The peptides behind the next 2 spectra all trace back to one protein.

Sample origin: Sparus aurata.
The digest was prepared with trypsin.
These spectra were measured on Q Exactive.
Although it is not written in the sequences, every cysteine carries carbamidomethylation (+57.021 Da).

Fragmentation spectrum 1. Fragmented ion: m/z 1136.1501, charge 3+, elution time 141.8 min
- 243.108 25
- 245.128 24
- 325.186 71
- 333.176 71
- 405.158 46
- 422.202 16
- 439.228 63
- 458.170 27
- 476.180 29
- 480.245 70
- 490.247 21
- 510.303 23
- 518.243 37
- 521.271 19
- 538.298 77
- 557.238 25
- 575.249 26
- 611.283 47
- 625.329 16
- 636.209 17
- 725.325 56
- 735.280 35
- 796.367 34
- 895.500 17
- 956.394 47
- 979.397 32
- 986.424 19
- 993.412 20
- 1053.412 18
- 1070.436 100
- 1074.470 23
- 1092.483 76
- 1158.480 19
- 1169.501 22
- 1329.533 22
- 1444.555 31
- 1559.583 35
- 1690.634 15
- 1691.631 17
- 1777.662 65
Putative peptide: TGAMDVCPFIPVQNVSMDDCVNCANMFGEK
ID confidence: 0.99
Competing matches: nothing close
Marked peaks:
243.108: int(QN)
245.128: int(PF)
325.186: int(PVQ)
333.176: y3
405.158: int(CPF)
439.228: int(PVQN)
458.170: b5-H2O
476.180: b5
480.245: y4
518.243: int(CPFI)
538.298: int(PVQNV)
557.238: b6-H2O
575.249: b6
611.283: y5
625.329: int(PVQNVS)
725.325: y6
735.280: b7
796.367: y7
956.394: y8
979.397: b9
1053.412: y9-NH3
1070.436: y9
1074.470: b10-H2O
1092.483: b10
1169.501: y10
1329.533: y11
1444.555: y12
1559.583: y13
1690.634: y14
1691.631: y14 isotope
1777.662: y15

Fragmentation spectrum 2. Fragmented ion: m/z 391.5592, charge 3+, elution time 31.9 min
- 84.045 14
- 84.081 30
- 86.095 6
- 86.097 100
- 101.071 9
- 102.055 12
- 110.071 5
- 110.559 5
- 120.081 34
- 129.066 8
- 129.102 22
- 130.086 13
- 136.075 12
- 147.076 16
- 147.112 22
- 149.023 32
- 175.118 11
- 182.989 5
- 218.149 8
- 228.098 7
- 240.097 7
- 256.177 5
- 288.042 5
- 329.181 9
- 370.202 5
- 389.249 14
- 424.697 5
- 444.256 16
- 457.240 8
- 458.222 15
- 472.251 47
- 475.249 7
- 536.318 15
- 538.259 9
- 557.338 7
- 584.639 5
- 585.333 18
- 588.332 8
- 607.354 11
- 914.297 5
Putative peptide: RVSELLQEAK
ID confidence: 0.99
Competing matches: nothing close
Marked peaks:
84.045: imm E-H2O
84.081: imm K-NH3
86.097: imm L/I
101.071: imm Q
102.055: imm E
120.081: b2-NH3²⁺
129.102: y1-H2O
130.086: y1-NH3
147.112: y1
218.149: y2
256.177: b2
329.181: y3-H2O
444.256: a4
457.240: y4-H2O
458.222: y4-NH3
472.251: b4
475.249: y4
557.338: a5
585.333: b5
588.332: y5

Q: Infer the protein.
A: Formimidoyltransferase-cyclodeaminase (FTCD, A0A671YZ77).

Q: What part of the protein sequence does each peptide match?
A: TGAMDVCPFIPVQNVSMDDCVNCANMFGEK (85-114), RVSELLQEAK (516-525).

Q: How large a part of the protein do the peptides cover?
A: A total of 40 of 539 residues (7%).